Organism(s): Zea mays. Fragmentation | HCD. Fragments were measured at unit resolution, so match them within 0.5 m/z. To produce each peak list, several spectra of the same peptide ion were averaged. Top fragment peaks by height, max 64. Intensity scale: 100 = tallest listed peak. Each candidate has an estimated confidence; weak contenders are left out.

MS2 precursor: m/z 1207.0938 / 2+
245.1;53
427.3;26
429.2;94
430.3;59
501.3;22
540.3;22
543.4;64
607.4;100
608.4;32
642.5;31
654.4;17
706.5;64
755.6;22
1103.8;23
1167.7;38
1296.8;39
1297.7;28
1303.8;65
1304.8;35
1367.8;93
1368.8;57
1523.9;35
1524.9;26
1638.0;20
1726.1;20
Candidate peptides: {"DETTLESNGVAENSFLVIM[Oxidation]LSK": "90%"}
Modified residues: oxidation on M19 | Formula: C103H169N25O39S | Monoisotopic mass: 2412.1730 Da | Explained intensity: 63% | Bonds covered: 8 of 21 | Order not shown by the fragments: D1-E2, T3-S7, G9-V10, N13-L16, I18-K22
Ion assignments: {"607.4": "y5", "706.5": "y6 +V", "1167.7": "y10", "1296.8": "y11 +E", "1367.8": "y12 +A", "1523.9": "y14 +GV", "1638.0": "y15 +N", "245.1": "b2 +DE", "429.2": "b4-H2O", "608.4": "y5 isotope", "1297.7": "y11 isotope", "1368.8": "y12 isotope", "1524.9": "y14 isotope"}